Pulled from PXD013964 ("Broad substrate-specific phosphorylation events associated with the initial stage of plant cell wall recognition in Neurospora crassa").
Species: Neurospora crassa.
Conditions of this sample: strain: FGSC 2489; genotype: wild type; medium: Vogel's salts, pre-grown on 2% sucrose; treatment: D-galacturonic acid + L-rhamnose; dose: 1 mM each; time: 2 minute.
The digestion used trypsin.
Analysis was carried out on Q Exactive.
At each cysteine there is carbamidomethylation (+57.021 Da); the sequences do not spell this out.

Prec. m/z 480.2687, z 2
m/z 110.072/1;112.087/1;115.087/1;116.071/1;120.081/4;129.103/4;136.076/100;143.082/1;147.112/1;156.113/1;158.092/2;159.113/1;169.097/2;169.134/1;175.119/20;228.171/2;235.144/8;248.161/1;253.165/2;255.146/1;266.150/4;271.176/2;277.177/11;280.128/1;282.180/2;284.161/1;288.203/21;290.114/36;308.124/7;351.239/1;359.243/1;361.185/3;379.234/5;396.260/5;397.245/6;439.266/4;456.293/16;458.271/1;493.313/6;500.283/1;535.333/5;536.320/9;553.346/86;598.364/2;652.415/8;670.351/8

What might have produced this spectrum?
{"GSYVPPALR": "high"}

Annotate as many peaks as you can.
175.119 y1; 288.203 y2; 359.243 y3; 456.293 y4; 553.346 y5; 277.177 y5^2; 652.415 y6; 308.124 b3; 158.092 y1-NH3; 271.176 y2-NH3; 439.266 y4-NH3; 536.320 y5-NH3; 290.114 b3-H2O; 280.128 a3; 169.097 PA internal; 266.150 PPA internal; 282.180 PAL internal; 379.234 PPAL internal; 112.087 immonium R-NH3; 136.076 immonium Y

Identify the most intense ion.
The peak at m/z 136.076 is the ion immonium Y, which here means the immonium ion of tyrosine.

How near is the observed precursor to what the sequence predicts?
The error is -0.8 ppm relative to the theoretical m/z of 480.2691.